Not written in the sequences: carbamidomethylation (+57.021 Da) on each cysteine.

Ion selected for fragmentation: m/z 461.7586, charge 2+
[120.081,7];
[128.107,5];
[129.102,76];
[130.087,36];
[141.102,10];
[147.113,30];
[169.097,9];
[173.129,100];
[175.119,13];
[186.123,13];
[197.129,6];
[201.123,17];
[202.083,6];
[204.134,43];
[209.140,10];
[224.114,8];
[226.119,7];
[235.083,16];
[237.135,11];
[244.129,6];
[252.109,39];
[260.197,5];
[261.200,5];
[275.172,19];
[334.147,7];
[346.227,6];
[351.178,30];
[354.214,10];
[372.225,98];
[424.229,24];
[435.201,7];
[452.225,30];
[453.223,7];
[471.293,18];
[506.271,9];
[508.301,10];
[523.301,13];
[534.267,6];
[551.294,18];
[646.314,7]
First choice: SLNHVPAGK (99%)
Chemical formula: C40H67N13O12
Monoisotopic mass: 921.5032 Da
Source protein: Inorganic pyrophosphatase (ppa, B4F297)
Residues: 2-10
Measured neutral mass: 921.503 Da
Order not shown by the fragments: S1-L2, N3-H4
Identified fragments: 147.11: y1 +K, 204.13: y2 +G, 275.17: y3 +A, 372.23: y4 +P, 471.29: y5 +V, 201.12: b2 +SL, 452.23: b4 +NH, 551.29: b5 +V, 129.10: y1-H2O, 130.09: y1-NH3, 186.12: y2-H2O, 354.21: y4-H2O, 435.20: b4-NH3, 534.27: b5-NH3, 173.13: a2, 424.23: a4, 523.30: a5, 141.10: PA-CO internal, 169.10: PA internal, 197.13: VP internal, 209.14: HV-CO internal, 224.11: NH-CO internal, 226.12: PAG internal, 237.14: HV internal, 252.11: NH internal, 351.18: NHV internal

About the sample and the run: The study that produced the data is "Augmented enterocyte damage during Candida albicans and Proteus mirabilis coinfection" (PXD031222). Species in the dataset: Candida albicans and Proteus mirabilis HI4320. Experimental condition: strain: HI4320; medium: KBM cell culture medium; treatment: none (unconditioned medium); time: 5 h. Digestion enzyme: trypsin. The instrument used was Q Exactive HF.